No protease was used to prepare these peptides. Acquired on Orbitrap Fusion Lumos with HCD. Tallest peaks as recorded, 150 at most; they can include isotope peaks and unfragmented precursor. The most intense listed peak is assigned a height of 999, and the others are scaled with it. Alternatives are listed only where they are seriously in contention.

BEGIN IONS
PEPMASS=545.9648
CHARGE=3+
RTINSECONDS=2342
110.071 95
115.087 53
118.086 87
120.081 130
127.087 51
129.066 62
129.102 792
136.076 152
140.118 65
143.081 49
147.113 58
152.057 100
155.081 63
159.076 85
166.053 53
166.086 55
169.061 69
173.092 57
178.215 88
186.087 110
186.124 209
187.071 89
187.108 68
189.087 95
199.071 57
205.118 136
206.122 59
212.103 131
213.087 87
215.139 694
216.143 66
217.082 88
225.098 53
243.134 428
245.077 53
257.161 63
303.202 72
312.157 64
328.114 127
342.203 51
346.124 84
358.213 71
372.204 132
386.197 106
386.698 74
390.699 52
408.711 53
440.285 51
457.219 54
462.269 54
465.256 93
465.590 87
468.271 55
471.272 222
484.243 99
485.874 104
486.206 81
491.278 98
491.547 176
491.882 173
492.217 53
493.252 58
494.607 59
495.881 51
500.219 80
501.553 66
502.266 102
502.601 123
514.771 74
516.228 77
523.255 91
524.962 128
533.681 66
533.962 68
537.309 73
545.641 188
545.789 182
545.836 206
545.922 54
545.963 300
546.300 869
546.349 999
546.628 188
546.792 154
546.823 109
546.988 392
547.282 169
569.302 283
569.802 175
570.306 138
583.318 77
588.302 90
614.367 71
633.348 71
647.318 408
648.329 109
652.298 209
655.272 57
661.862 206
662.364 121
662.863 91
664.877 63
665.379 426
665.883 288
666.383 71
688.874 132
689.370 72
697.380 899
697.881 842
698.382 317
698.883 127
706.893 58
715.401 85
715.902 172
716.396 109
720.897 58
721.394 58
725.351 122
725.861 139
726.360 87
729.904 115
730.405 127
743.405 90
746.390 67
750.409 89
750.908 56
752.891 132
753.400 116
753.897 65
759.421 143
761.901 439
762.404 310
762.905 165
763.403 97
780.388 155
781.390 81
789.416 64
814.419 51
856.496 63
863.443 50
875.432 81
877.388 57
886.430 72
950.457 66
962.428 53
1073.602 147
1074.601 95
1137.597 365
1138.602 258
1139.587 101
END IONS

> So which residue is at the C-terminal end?
It is lysine (K).

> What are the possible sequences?
- LEAGKPFIKEASM(ox)AK, 0.99

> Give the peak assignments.
y13^2 (697.380); y13^2 isotope (697.881); y1-18 (129.102); a2 (215.139); y14^2 (761.901); b2 (243.134); y13-64^2 (665.379); y10 (1137.597); y13^2 2nd isotope (698.382); y14^2 isotope (762.404); p^3 (545.963); y13-64^2 isotope (665.883); y10^2 (569.302); y10 isotope (1138.602); y6 (652.298); y12^2 (661.862); y10^2 isotope (569.802); y14^2 2nd isotope (762.905); y7 (780.388); y10-64 (1073.602); y10^2 2nd isotope (570.306); y14-18^2 (752.891); b7^2 (372.204); immonium F (120.081); y13^2 3rd isotope (698.883); y14-64^2 isotope (730.405); y12^2 isotope (662.364); y14-64^2 (729.904); y7-64 (716.396); y14^2 3rd isotope (763.403); y10-64 isotope (1074.601); y13^3 (465.256); y12^2 2nd isotope (662.863); y5 (523.255); b7 (743.405); y6-64 (588.302); y13^3 isotope (465.590); y7 isotope (781.390); y11^2 (633.348); int. PFI (358.213); y13-64^2 2nd isotope (666.383); a2 isotope (216.143); b8 (856.496); int. AGK (257.161); y1 (147.113); y7^2 (390.699)